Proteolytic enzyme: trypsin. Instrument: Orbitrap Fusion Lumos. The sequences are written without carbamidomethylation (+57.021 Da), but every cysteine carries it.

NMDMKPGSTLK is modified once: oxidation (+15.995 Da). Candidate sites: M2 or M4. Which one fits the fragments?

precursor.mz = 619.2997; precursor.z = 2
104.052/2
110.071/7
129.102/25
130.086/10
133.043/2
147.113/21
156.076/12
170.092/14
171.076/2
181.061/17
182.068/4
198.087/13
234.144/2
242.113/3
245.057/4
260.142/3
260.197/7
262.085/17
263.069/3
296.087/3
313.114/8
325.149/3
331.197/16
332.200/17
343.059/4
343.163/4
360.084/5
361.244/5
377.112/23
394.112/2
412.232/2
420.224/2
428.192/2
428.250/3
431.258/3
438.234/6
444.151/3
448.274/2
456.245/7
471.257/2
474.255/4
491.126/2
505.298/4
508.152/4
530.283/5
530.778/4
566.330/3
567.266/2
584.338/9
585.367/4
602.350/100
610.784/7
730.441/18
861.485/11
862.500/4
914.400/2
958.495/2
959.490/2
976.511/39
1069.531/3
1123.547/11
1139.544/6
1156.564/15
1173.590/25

The site is M2, and the peptide is written NM[Oxidation]DMKPGSTLK. Putting the modification on M2 matches b2 at 262.085, b3 at 377.112 and y9 at 976.511; putting it on M4 does not.

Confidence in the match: high, 99%
What each peak is:
y1 +K: 147.113
y2 +L: 260.197
y3 +T: 361.244
y4 +S: 448.274
y5 +G: 505.298
y6 +P: 602.350
y7 +K: 730.441
y8 +M: 861.485
y9 +D: 976.511
y10 +M[Oxidation]: 1123.547
b2 +NM[Oxidation]: 262.085
b3 +D: 377.112
b4 +M: 508.152
y1-H2O: 129.102
y1-NH3: 130.086
y6-H2O: 584.338
y9-H2O: 958.495
y9-NH3: 959.490
b2-CH4SO: 198.087
b2-NH3: 245.057
b3-CH4SO: 313.114
b3-NH3: 360.084
b4-CH4SO: 444.151
b4-NH3: 491.126
b9-CH4SO: 914.400
p-NH3^2: 610.784
int. PGS: 242.113
int. MK: 260.142
int. M[Oxidation]D: 263.069
int. PGST: 343.163
int. M[Oxidation]DM: 394.112
int. PGSTL: 456.245
Imm-M: 104.052